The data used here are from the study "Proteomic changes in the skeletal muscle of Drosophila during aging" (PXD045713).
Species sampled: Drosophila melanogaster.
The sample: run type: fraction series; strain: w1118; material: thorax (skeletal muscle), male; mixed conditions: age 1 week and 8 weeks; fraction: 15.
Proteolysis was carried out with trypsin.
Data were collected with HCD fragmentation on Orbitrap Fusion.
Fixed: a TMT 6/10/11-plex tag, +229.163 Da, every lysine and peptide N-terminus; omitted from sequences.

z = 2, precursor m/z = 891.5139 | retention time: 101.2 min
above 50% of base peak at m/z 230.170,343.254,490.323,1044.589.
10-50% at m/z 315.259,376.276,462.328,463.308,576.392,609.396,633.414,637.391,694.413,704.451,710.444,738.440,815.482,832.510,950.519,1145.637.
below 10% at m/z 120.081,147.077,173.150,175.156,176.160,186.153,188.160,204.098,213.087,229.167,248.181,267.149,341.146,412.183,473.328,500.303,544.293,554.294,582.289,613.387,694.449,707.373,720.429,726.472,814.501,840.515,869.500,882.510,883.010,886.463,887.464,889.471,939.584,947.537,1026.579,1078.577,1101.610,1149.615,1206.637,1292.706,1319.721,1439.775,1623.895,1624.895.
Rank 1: LFFTPDQAGLSK [99%]
PTMs: only the fixed ones; Calculated monoisotopic mass: 1781.0129 Da; Precursor error: +0.2 ppm; Matched intensity: 87%; Backbone bonds with an ion: 11 of 11; From protein: Ubiquitin-like modifier-activating enzyme 5 (Uba5, Q9VYY3); Organism: Drosophila melanogaster; Measured neutral mass: 1781.013 Da; Order not shown by the fragments: none
Labelled peaks:
y1 376.276
y2 463.308
y3 576.392
y4 633.414
y5 704.451
y6 832.510
y7 947.537
y8 1044.589
y9 1145.637
y10 1292.706
y11 1439.775
b1 343.254
b2 490.323
b3 637.391
b4 738.440
b6 950.519
b7 1078.577
b8 1149.615
b9 1206.637
b10 1319.721
y6-18 814.501
y6-17 815.482
y8-18 1026.579
b4-18 720.429
a1 315.259
a2 462.328
a3 609.396
a4 710.444
parent-18^2 882.510
internal PD 213.087
internal PDQ 341.146
internal PDQA 412.183
internal PDQAGL 582.289
F immonium 120.081
intact tag 230.170
parent-18^2+i 883.010